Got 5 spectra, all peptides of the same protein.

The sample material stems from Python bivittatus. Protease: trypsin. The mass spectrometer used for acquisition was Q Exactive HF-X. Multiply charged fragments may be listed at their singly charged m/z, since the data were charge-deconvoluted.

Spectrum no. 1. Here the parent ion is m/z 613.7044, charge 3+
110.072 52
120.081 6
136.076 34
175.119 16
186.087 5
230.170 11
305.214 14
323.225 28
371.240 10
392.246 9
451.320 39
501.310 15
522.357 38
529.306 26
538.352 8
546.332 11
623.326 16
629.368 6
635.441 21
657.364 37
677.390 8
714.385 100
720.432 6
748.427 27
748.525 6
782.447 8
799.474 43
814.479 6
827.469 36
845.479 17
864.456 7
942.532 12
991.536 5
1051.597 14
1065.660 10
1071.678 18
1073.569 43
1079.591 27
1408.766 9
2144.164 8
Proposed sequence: [TMTpro]-SHQGIYTLLAK[TMTpro]
Reliability: very high, 99%
Fragment ions: 110.072 [Imm-H], 136.076 [Imm-Y], 186.087 [int(QG)], 305.214 [whole tag], 392.246 [b1], 451.320 [y1], 501.310 [a2], 522.357 [y2], 529.306 [b2], 629.368 [a3], 635.441 [y3], 657.364 [b3], 714.385 [b4], 748.525 [y4], 799.474 [a5], 827.469 [b5], 1073.569 [b7-18]

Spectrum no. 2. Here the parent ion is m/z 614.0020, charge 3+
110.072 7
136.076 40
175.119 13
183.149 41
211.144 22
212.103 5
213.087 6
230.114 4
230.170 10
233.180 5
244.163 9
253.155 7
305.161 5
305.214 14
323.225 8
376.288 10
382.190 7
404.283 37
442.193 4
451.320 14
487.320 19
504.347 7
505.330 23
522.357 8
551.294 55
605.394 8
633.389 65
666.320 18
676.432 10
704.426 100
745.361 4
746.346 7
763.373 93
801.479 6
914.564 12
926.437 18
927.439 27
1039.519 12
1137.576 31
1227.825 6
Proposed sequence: [TMTpro]-VTQAPIYPDTQFR
Reliability: very high, 99%
Fragment ions: 136.076 [Imm-Y], 175.119 [y1], 183.149 [int(PI-28)], 211.144 [int(PI)], 212.103 [int(TQ-18)], 213.087 [int(PD)], 230.114 [int(TQ)], 305.161 [y2-17], 305.214 [whole tag], 376.288 [a1], 382.190 [y6^2+], 404.283 [b1], 442.193 [int(PDTQ)], 487.320 [b2-18], 505.330 [b2], 551.294 [y4], 605.394 [a3], 633.389 [b3], 666.320 [y5], 676.432 [a4], 704.426 [b4], 745.361 [y6-18], 746.346 [y6-17], 763.373 [y6], 801.479 [b5], 914.564 [b6], 926.437 [y7], 1039.519 [y8]

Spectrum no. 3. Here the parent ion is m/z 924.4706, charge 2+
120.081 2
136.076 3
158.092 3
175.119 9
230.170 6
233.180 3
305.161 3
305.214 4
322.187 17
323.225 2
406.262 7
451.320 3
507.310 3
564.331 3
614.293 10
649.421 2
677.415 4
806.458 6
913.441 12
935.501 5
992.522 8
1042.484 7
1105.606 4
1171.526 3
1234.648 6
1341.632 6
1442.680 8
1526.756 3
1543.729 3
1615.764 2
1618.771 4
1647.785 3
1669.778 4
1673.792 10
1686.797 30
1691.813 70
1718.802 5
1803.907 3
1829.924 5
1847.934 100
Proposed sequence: [TMTpro]-TTGLEEGLEYEFR
Reliability: very high, 99%
Fragment ions: 120.081 [Imm-F], 136.076 [Imm-Y], 158.092 [y1-17], 175.119 [y1], 305.161 [y2-17], 305.214 [whole tag], 322.187 [y2], 406.262 [b1], 507.310 [b2], 564.331 [b3], 614.293 [y4], 649.421 [a4], 677.415 [b4], 806.458 [b5], 913.441 [y7], 935.501 [b6], 992.522 [b7], 1042.484 [y8], 1105.606 [b8], 1171.526 [y9], 1234.648 [b9], 1341.632 [y11], 1442.680 [y12], 1526.756 [b11], 1847.934 [prec]

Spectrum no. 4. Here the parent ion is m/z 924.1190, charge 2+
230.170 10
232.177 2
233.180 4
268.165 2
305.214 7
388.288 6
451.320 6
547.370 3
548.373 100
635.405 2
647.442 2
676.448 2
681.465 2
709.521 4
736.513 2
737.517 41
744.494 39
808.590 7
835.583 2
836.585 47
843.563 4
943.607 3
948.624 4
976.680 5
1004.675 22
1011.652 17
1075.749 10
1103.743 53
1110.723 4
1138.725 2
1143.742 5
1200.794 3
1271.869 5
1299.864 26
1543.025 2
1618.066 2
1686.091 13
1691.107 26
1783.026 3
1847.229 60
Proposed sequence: [TMTpro]-K[TMTpro]VPAVPVPK[TMTpro]
Reliability: very high, 99%
Fragment ions: 268.165 [int(VPA)], 305.214 [whole tag], 451.320 [y1], 548.373 [y2], 647.442 [y3], 709.521 [a1], 737.517 [b1], 744.494 [y4], 808.590 [a2], 836.585 [b2], 843.563 [y5], 976.680 [a4], 1004.675 [b4], 1011.652 [y7], 1075.749 [a5], 1103.743 [b5], 1110.723 [y8], 1200.794 [b6], 1271.869 [a7], 1299.864 [b7], 1847.229 [prec]

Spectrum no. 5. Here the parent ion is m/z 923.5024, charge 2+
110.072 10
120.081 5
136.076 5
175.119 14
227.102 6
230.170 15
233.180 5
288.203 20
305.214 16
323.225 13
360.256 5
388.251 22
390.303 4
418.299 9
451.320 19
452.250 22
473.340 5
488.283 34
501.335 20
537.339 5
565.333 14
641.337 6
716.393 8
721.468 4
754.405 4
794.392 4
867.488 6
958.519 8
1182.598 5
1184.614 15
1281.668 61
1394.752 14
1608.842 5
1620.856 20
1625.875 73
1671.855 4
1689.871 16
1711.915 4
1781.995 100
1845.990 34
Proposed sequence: [TMTpro]-M[Oxidation]LPPEIELDAELR
Reliability: very high, 99%
Fragment ions: 175.119 [y1], 288.203 [y2], 305.214 [whole tag], 452.250 [b1], 488.283 [y4], 501.335 [b2-64], 537.339 [a2], 565.333 [b2], 641.337 [y11^2+], 716.393 [y6], 958.519 [y8], 1184.614 [y10], 1281.668 [y11], 1394.752 [y12], 1845.990 [prec]

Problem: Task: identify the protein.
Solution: Titin (TTN, A0A9F5I8Y1).